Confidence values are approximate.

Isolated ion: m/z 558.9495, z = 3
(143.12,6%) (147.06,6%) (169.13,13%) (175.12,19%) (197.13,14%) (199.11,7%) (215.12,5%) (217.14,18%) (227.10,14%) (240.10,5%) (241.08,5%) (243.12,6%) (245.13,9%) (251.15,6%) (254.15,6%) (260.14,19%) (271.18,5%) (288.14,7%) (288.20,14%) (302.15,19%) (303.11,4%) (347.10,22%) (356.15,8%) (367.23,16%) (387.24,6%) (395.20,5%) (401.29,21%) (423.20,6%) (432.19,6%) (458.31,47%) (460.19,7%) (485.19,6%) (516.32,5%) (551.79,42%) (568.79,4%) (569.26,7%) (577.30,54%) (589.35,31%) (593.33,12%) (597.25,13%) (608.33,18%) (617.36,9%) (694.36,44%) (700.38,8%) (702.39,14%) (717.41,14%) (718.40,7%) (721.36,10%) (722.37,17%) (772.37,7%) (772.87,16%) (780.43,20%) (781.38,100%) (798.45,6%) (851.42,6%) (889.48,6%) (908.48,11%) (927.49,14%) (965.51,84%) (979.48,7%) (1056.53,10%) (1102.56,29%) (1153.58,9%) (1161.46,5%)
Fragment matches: {"y_1 +R": 175.12, "y_2 +L": 288.20, "y_3 +L": 401.29, "y_4 +D": 516.32, "y_5 +T": 617.36, "y_6 +Y": 780.43, "y_7 +Q": 908.48, "y_8 +G": 965.51, "y_9 +H": 1102.56, "y_9^2": 551.79, "y_10^2 +I": 608.33, "y_12^2 +GD": 694.36, "y_13^2 +C[+71.0371]": 781.38, "b_2 +IC[+71.0371]": 288.14, "b_4 +GD": 460.19, "y_2-17": 271.18, "y_13-18^2": 772.37, "y_13-17^2": 772.87, "a_2": 260.14, "a_4": 432.19, "internal IH": 251.15, "internal C[+71.0371]GD": 347.10, "internal GDIH": 423.20}
Peptide matches: {"IC[+71.0371]GDIHGQYTDLLR": "90%"}
Molecular formula: C72H115N21O23S; Share of listed intensity explained: 52%; Cleavages seen: 12 of 13; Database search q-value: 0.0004; From protein: Serine/threonine-protein phosphatase PP1-beta catalytic subunit (PPP1CB, P62140); Position in protein: 60-73; Residues the ladder does not order: G3-D4

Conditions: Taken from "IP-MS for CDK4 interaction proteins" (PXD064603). The origin of the sample is Homo sapiens. The sample: strain: HEK-293T; material: cells; genotype: Flag-CDK4 overexpression; treatment: anti-Flag immunoprecipitation; time: 48 h after transfection; extract: Flag M2-agarose pull-down, SDS-PAGE. Proteolysis was carried out with trypsin. Which instrument and fragmentation? Orbitrap Fusion Lumos and HCD.